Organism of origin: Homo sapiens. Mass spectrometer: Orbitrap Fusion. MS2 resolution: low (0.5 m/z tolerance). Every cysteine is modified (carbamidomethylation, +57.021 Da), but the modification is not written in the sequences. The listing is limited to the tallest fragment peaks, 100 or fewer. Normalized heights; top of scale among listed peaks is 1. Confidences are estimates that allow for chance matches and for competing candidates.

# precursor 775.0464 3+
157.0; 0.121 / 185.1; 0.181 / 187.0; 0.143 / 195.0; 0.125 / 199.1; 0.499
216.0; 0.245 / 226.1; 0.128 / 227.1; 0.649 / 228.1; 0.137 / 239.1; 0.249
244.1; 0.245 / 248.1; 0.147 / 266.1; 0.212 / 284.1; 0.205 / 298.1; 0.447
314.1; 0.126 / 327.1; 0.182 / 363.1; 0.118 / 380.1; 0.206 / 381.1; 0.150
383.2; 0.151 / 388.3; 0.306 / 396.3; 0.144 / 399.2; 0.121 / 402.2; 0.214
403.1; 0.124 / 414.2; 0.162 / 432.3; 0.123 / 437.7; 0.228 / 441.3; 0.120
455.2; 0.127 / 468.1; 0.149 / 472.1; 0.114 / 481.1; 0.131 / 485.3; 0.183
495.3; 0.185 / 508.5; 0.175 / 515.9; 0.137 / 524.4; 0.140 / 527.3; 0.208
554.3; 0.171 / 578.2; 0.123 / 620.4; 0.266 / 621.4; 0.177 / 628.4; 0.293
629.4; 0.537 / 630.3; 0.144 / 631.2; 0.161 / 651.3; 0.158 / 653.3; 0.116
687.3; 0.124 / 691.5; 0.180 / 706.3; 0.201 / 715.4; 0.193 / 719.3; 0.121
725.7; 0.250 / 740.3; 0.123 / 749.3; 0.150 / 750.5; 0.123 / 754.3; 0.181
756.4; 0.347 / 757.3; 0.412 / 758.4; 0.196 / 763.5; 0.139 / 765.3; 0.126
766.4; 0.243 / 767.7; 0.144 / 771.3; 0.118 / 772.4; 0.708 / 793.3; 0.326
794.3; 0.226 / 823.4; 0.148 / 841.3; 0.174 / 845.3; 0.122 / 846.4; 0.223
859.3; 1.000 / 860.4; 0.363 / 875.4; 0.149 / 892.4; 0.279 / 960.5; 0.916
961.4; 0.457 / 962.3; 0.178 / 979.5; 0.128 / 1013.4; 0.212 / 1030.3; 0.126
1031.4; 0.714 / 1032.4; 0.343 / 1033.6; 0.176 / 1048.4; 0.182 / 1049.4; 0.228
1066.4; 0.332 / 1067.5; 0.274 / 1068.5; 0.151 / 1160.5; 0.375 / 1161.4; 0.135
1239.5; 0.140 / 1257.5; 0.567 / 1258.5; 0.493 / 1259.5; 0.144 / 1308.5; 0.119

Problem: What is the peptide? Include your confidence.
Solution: NEK[+8.0142]PTQSVSSPEATSGSTGSVEK[+8.0142]
Confidence: 0.99
Could also be: none close

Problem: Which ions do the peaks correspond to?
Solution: 216.0: a2 | 239.1: b4++ | 244.1: b2 | 266.1: y2-H2O | 284.1: y2 | 363.1: b3-NH3 | 380.1: b3 | 383.2: y3 | 527.3: y5 | 578.2: b5 | 629.4: y13++ | 706.3: b6 | 715.4: y7 | 754.3: y8-H2O | 772.4: y8 | 793.3: b7 | 841.3: y9-H2O | 859.3: y9 | 860.4: y9 isotope | 892.4: b8 | 960.5: y10 | 961.4: y10 isotope | 979.5: b9 | 1031.4: y11 | 1032.4: y11 isotope | 1048.4: b10-H2O | 1049.4: b10-NH3 | 1066.4: b10 | 1067.5: b10 isotope | 1160.5: y12 | 1161.4: y12 isotope | 1257.5: y13 | 1258.5: y13 isotope